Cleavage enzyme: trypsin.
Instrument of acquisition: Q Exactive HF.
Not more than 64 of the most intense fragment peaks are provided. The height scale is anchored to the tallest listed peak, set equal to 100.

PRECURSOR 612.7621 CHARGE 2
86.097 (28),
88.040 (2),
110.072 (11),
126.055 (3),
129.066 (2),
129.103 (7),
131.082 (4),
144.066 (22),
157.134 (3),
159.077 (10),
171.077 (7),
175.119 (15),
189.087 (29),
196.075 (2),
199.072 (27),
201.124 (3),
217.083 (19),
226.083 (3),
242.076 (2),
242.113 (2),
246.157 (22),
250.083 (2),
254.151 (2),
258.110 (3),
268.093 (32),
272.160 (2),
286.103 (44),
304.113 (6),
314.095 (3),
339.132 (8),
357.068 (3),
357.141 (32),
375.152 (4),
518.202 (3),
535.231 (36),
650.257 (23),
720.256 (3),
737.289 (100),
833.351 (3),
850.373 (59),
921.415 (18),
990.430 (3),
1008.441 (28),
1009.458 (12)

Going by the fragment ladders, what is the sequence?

The 2+ precursor ion, m/z 612.7621, has neutral mass 1223.510 Da.

In the y series, reading runs from the C-terminus and begins at water plus a proton (19.018):
y1 175.119: +156.101 = R
y2 246.157: +71.038 = A
y4 535.231: +289.074 = a gap that fits C(+57.02) + E (order open)
y5 650.257: +115.026 = D
y6 737.289: +87.032 = S
y7 850.373: +113.084 = L/I
y8 921.415: +71.042 = A
y9 1008.441: +87.026 = S
From the last y ion up to MH+: 216.08 = a gap that fits D + T, or E + S (order open)

Start at 1.007 (a proton) and follow the b series from the N-terminus:
b2 217.083: +216.076 = a gap that fits D + T, or E + S (order open)
b3 304.113: +87.030 = S
b4 375.152: +71.039 = A

These singly charged ions give only part of the sequence: (216.076 Da)SALSD(289.074 Da)AR. Mass does not tell L from I, so L stands for either.

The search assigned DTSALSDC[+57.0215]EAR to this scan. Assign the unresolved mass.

Gap 216.076 -> DT (216.075)
Gap 289.074 -> C[+57.0215]E (289.073)
Total: 1223.509 Da calculated, 1223.510 Da from the precursor.

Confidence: 99%
Ions assigned: 86.097 is immonium L/I, 88.040 is a1, 131.082 is int SA-CO, 159.077 is int SA, 175.119 is y1, 189.087 is a2, 199.072 is b2-H2O, 201.124 is int LS, 217.083 is b2, 246.157 is y2, 254.151 is int SAL-H2O, 272.160 is int SAL, 286.103 is b3-H2O, 304.113 is b3, 357.141 is b4-H2O, 375.152 is b4, 518.202 is y4-NH3, 535.231 is y4, 650.257 is y5, 720.256 is y6-NH3, 737.289 is y6, 833.351 is y7-NH3, 850.373 is y7, 921.415 is y8, 990.430 is y9-H2O, 1008.441 is y9